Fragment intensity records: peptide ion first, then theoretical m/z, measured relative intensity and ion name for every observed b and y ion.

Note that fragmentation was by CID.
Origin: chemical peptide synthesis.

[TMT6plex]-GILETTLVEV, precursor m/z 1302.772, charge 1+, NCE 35
1) 400.276 -> I=200 "b2"
2) 513.360 -> I=400 "b3"
3) 642.402 -> I=1300 "b4"
4) 743.450 -> I=1100 "b5"
5) 844.498 -> I=2400 "b6"
6) 957.582 -> I=5698 "b7"
7) 1056.650 -> I=10000 "b8"
8) 1185.693 -> I=6499 "b9"

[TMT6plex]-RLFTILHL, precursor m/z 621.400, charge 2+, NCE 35
1) 269.161 -> I=2700 "y2"
2) 374.239 -> I=200 "b4^2"
3) 382.245 -> I=700 "y3"
4) 386.271 -> I=400 "b1"
5) 430.781 -> I=1000 "b5^2"
6) 487.323 -> I=3000 "b6^2"
7) 495.329 -> I=200 "y4"
8) 499.355 -> I=700 "b2"
9) 555.853 -> I=10000 "b7^2"
10) 596.377 -> I=200 "y5"
11) 646.424 -> I=300 "b3"
12) 743.445 -> I=200 "y6"
13) 747.471 -> I=400 "b4"
14) 856.529 -> I=300 "y7"
15) 860.556 -> I=2000 "b5"
16) 973.640 -> I=8398 "b6"

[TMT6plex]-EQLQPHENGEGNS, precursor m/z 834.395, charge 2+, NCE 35
1) 277.114 -> I=100 "y3"
2) 359.213 -> I=400 "b1"
3) 406.157 -> I=100 "y4"
4) 481.766 -> I=400 "b6^2"
5) 487.271 -> I=500 "b2"
6) 546.288 -> I=1200 "b7^2"
7) 577.221 -> I=600 "y6"
8) 600.355 -> I=1899 "b3"
9) 603.309 -> I=1801 "b8^2"
10) 631.820 -> I=1200 "b9^2"
11) 655.292 -> I=200 "y12^2"
12) 696.341 -> I=5400 "b10^2"
13) 706.264 -> I=600 "y7"
14) 724.852 -> I=900 "b11^2"
15) 728.414 -> I=10000 "b4"
16) 781.873 -> I=5801 "b12^2"
17) 825.467 -> I=4099 "b5"
18) 843.323 -> I=400 "y8"
19) 940.375 -> I=5601 "y9"
20) 962.526 -> I=2000 "b6"
21) 1068.434 -> I=200 "y10"
22) 1091.568 -> I=1801 "b7"
23) 1205.611 -> I=200 "b8"
24) 1309.577 -> I=100 "y12"